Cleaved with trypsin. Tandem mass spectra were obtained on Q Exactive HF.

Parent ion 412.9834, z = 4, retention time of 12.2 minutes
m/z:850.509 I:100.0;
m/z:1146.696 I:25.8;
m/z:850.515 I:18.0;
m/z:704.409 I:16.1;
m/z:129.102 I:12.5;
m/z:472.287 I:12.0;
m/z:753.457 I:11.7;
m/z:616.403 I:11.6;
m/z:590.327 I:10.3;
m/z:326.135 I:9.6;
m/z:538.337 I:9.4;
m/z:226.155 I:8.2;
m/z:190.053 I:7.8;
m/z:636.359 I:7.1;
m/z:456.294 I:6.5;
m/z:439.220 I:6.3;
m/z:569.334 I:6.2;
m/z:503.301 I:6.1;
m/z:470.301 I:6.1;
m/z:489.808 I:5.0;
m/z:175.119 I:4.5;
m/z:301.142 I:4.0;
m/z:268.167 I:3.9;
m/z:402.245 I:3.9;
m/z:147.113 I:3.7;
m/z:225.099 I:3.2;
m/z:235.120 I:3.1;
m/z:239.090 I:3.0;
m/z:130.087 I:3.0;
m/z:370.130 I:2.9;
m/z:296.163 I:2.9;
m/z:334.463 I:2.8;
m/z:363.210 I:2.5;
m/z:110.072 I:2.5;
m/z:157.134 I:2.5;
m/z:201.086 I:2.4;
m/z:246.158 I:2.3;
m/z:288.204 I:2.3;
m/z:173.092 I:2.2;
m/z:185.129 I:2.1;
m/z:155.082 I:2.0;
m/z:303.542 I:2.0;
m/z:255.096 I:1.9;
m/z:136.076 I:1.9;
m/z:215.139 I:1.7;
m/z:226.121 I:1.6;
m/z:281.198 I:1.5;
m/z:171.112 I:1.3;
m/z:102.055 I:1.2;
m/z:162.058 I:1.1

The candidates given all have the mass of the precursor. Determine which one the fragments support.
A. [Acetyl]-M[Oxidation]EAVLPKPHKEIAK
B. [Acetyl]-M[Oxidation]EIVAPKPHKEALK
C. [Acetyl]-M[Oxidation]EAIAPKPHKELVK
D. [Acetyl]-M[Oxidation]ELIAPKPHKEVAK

Answer: C

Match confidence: 0.99
Identified fragments:
1146.696 y10+
850.515 y7+
704.409 internal PHKELV
129.102 y1-H2O+
753.457 y6+
616.403 y5+
326.135 b3-CH4SO+
538.337 y9++
190.053 b1+
439.220 b4-CH4SO+
470.301 y4-H2O+
489.808 y8++
147.113 y1+
130.087 y1-NH3+
110.072 H immonium
255.096 b2-CH4SO+
102.055 E immonium
162.058 a1+